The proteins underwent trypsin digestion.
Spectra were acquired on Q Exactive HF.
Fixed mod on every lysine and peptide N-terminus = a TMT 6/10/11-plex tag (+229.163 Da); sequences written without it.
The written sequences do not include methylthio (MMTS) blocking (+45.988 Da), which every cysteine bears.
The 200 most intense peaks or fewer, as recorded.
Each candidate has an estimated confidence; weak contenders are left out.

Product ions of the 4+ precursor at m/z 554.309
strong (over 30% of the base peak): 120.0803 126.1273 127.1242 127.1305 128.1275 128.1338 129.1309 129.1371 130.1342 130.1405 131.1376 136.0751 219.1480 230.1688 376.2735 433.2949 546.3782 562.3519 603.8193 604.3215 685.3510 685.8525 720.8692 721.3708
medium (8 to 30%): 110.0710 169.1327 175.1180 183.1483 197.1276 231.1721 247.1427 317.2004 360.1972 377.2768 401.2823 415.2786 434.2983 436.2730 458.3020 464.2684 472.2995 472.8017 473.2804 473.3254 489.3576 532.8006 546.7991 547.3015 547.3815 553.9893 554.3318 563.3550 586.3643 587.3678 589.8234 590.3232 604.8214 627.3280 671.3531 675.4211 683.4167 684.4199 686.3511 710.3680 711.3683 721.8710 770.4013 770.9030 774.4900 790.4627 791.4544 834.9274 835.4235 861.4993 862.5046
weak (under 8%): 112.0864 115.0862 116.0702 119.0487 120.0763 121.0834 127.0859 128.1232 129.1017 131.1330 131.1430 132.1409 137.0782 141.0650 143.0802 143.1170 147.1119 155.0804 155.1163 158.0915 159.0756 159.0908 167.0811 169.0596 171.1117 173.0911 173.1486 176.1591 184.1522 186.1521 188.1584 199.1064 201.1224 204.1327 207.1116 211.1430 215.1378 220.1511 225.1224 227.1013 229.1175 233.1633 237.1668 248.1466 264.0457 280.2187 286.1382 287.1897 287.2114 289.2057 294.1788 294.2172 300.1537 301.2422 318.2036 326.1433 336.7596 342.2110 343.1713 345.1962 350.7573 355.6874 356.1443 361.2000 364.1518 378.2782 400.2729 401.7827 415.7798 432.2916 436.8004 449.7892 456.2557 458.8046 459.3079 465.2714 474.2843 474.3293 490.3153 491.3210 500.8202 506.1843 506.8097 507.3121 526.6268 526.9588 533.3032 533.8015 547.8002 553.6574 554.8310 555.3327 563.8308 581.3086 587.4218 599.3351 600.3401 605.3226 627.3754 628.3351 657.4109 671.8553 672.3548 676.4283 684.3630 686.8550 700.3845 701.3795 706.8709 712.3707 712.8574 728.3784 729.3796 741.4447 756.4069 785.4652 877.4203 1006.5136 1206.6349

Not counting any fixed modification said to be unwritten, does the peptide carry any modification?
None.

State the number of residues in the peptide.
Its length is 13 residues.

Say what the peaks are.
- 376.2735: y1
- 433.2949: y2
- 546.3782: y3
- 675.4211: y4
- 774.4900: y5
- 587.4218: b1
- 294.2172: b1^2
- 350.7573: b2^2
- 415.2786: b3^2
- 472.2995: b4^2
- 546.7991: b5^2
- 1206.6349: b6
- 603.8193: b6^2
- 685.3510: b7^2
- 720.8692: b8^2
- 770.4013: b9^2
- 834.9274: b10^2
- 657.4109: y4-H2O
- 143.1170: AV-CO internal
- 171.1117: AV internal
- 201.1224: VE-CO internal
- 229.1175: VE internal
- 264.0457: NC internal
- 300.1537: AVE internal
- 136.0751: immonium Y
- 230.1688: intact tag
- 126.1273: tag reporter
- 127.1242: tag reporter
- 127.1305: tag reporter
- 128.1232: tag reporter
- 128.1275: tag reporter
- 128.1338: tag reporter
- 129.1309: tag reporter
- 129.1371: tag reporter
- 130.1342: tag reporter
- 130.1405: tag reporter
- 131.1330: tag reporter
- 131.1376: tag reporter
- 131.1430: tag reporter
- 132.1409: tag reporter isotope
- 137.0782: immonium Y isotope
- 231.1721: intact tag isotope
- 377.2768: y1 isotope
- 378.2782: y1 2nd isotope
- 415.7798: b3^2 isotope
- 434.2983: y2 isotope
- 472.8017: b4^2 isotope
- 547.3015: b5^2 isotope
- 547.3815: y3 isotope
- 547.8002: b5^2 2nd isotope
- 604.3215: b6^2 isotope
- 604.8214: b6^2 2nd isotope
- 605.3226: b6^2 3rd isotope
- 676.4283: y4 isotope
- 685.8525: b7^2 isotope
- 686.3511: b7^2 2nd isotope
- 686.8550: b7^2 3rd isotope
- 721.3708: b8^2 isotope
- 721.8710: b8^2 2nd isotope
- 770.9030: b9^2 isotope
- 835.4235: b10^2 isotope

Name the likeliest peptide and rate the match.
1. KLENCNYAVELGK [0.85]
2. KIENCNYAVELGK [0.15]
I/L variants: identical fragment masses.
Looks chimeric with: SFYTM(ox)TPLLGQR [z=3] - y1 175.1180, y3 360.1972, b2 464.2684, y4 473.2804, y5 586.3643, b3 627.3280, y6 683.4167, b4 728.3784